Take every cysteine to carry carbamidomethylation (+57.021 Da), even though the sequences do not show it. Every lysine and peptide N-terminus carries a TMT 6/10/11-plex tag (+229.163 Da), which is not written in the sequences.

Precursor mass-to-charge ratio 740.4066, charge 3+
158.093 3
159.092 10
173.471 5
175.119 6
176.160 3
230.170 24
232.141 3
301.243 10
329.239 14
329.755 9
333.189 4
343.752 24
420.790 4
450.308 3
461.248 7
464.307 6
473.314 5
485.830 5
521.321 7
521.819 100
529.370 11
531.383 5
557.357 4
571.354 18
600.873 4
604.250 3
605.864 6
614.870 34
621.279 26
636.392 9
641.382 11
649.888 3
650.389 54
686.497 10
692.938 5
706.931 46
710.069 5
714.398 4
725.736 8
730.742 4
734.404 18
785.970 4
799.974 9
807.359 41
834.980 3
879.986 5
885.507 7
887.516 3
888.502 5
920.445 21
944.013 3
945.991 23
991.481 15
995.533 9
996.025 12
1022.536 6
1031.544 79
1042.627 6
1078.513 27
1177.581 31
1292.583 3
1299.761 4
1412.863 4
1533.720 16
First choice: VKPGSDVSALWCQTGR (near certain)
Formula: C91[13C]8H161N25[15N]2O28S; Calculated monoisotopic mass: 2218.1934 Da; Observed mass: 2218.198 Da
Identified fragments: 175.119 [y1], 232.141 [y2], 333.189 [y3], 461.248 [y4], 621.279 [y5], 807.359 [y6], 920.445 [y7], 991.481 [y8], 1078.513 [y9], 1177.581 [y10], 1533.720 [y14], 945.991 [y15(2+)], 329.239 [b1], 686.497 [b2], 343.752 [b2(2+)], 420.790 [b4(2+)], 464.307 [b5(2+)], 1042.627 [b6], 521.819 [b6(2+)], 571.354 [b7(2+)], 614.870 [b8(2+)], 1299.761 [b9], 650.389 [b9(2+)], 1412.863 [b10], 706.931 [b10(2+)], 799.974 [b11(2+)], 879.986 [b12(2+)], 944.013 [b13(2+)], 158.093 [y1-17], 604.250 [y5-17], 605.864 [b8-18(2+)], 641.382 [b9-18(2+)], 301.243 [a1], 734.404 [precursor-18(3+)], 159.092 [W immonium], 230.170 [whole tag]

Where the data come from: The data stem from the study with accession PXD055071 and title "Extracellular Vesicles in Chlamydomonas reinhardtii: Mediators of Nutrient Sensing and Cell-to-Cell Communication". The sample is from Chlamydomonas reinhardtii. Recorded for this sample: material: extracellular vesicles from culture medium. enzyme=trypsin. The instrument in this experiment was Orbitrap Fusion; ions were fragmented by HCD.